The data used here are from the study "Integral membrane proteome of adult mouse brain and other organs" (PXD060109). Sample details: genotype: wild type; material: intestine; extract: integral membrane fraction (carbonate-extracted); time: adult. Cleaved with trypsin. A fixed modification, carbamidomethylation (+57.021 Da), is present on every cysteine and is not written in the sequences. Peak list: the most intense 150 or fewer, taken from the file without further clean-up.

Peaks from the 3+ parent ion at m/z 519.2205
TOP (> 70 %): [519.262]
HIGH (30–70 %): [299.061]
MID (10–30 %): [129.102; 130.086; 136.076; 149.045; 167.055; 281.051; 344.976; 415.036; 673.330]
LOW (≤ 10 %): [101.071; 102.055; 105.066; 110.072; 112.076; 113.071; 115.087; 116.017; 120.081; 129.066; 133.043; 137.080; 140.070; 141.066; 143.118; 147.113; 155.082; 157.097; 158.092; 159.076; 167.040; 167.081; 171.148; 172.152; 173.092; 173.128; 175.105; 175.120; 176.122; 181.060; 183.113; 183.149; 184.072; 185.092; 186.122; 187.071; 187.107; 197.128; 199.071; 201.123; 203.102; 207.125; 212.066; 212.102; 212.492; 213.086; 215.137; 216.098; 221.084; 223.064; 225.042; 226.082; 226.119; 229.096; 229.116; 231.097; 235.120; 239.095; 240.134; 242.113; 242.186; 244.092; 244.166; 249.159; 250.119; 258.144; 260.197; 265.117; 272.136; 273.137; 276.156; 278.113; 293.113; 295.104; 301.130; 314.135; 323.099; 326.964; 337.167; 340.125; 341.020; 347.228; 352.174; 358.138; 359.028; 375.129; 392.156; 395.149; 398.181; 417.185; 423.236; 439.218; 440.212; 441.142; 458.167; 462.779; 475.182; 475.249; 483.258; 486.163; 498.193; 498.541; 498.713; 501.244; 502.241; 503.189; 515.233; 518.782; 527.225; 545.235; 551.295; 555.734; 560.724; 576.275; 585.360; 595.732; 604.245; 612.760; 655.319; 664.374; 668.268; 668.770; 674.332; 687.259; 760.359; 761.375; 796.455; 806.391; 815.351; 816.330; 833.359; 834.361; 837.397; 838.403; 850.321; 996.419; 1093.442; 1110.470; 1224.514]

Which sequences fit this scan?
1. TTENNYCPHYEK: very high

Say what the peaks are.
130.086,y1-NH3
673.330,y5
129.102,y1-H2O
136.076,imm(Y)
203.102,b2
175.105,a2
147.113,y1
185.092,b2-H2O
833.359,y6
439.218,y3
576.275,y4
110.072,imm(H)
996.419,y7
102.055,imm(E)
133.043,imm(C(cam))
1110.470,y8
340.125,int ENN-H2O
258.144,y2-H2O
417.185,y6(2+)
527.225,int PHYE
276.156,y2
612.760,y9(2+)
655.319,y5-H2O
555.734,y8(2+)
604.245,y9-NH3(2+)
674.332,y5 13C
398.181,int PHY
392.156,int NNY
816.330,y6-NH3
498.713,y7(2+)
358.138,int ENN
314.135,b3-H2O
668.770,y10-NH3(2+)
834.361,y6 13C
137.080,imm(Y) 13C
1093.442,y8-NH3
815.351,y6-H2O
337.167,y5(2+)
395.149,int CPH
668.268,y10-H2O(2+)
1224.514,y9

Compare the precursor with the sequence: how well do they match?
Calc. m/z 519.2209, error -0.8 ppm.

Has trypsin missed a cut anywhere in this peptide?
No.

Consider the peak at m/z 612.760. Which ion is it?
The ion y9(2+) gives the peak at m/z 612.760; it corresponds to the last 9 residues (NNYCPHYEK), charge 2+.